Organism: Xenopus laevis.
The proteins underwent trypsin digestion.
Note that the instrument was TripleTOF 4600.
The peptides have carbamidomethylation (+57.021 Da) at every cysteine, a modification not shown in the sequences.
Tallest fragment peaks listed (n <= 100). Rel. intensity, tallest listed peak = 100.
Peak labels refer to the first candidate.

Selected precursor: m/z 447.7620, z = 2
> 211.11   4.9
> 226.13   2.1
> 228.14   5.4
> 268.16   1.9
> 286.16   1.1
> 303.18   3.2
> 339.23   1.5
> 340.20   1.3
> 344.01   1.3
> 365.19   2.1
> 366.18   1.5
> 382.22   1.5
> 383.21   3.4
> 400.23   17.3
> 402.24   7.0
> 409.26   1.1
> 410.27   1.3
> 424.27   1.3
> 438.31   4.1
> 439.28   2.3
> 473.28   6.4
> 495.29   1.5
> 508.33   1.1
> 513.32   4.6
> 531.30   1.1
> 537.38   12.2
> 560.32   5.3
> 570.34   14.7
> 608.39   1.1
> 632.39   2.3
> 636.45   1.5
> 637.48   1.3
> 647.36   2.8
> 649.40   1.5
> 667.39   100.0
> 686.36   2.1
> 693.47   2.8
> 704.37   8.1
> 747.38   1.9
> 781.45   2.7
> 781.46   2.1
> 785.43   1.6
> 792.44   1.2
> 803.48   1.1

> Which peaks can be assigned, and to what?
{"b2-NH3": 211.11, "b2": 228.14, "y2": 303.18, "b4-NH3": 365.19, "y3-H2O": 382.22, "y3-NH3": 383.21, "y3": 400.23, "b5": 495.29, "y4": 513.32, "y5": 570.34, "y6": 667.39}

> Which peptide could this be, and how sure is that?
LNPGLPQR - 0.99